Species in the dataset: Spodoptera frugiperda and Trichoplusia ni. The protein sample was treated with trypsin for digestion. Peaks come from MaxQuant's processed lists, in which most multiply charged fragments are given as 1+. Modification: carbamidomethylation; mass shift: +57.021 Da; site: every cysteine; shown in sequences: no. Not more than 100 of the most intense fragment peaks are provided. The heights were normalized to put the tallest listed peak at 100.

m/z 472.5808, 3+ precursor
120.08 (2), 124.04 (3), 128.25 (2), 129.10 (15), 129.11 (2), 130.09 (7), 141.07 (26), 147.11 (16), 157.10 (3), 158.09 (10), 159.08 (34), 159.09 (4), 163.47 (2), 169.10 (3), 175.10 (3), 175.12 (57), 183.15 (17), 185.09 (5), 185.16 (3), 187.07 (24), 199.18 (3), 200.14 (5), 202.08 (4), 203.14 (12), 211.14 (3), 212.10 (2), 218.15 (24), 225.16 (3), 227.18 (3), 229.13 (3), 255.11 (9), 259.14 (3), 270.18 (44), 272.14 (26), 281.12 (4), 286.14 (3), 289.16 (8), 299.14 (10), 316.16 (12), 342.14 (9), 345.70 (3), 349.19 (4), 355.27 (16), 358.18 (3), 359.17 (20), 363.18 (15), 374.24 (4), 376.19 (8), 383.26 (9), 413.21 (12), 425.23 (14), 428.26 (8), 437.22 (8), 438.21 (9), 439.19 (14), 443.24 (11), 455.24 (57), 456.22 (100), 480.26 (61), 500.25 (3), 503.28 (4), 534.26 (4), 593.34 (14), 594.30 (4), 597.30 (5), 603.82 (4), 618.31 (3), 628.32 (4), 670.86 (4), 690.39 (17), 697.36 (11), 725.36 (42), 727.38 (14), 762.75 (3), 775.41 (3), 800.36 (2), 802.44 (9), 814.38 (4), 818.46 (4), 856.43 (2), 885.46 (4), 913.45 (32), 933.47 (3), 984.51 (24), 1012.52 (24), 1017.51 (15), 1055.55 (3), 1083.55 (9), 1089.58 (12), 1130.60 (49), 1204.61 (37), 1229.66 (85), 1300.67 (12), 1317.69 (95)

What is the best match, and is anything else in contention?
GEVIRGWDEGVAK (high, 99%)

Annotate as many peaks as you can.
129.10 y1-H2O | 130.09 y1-NH3 | 147.11 y1 | 159.08 a2 | 159.09 imm(W) | 187.07 b2 | 200.14 y2-H2O | 218.15 y2 | 286.14 b3 | 374.24 y4 | 503.28 y5 | 618.31 y6 | 670.86 y12-H2O²⁺ | 885.46 a8 | 913.45 b8 | 1017.51 y9 | 1130.60 y10 | 1229.66 y11

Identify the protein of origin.
peptidylprolyl isomerase (LOC118277183, A0A2H1VP43, Spodoptera frugiperda), residues 54 to 66; the same sequence is also encoded elsewhere (other genes: 1).

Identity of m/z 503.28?
That's y5 at m/z 503.28, in other words the last 5 residues (EGVAK), charge 1+.

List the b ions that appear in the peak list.
b2, b3 and b8.

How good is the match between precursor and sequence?
Error +0.1 ppm vs. calculated m/z 472.5808.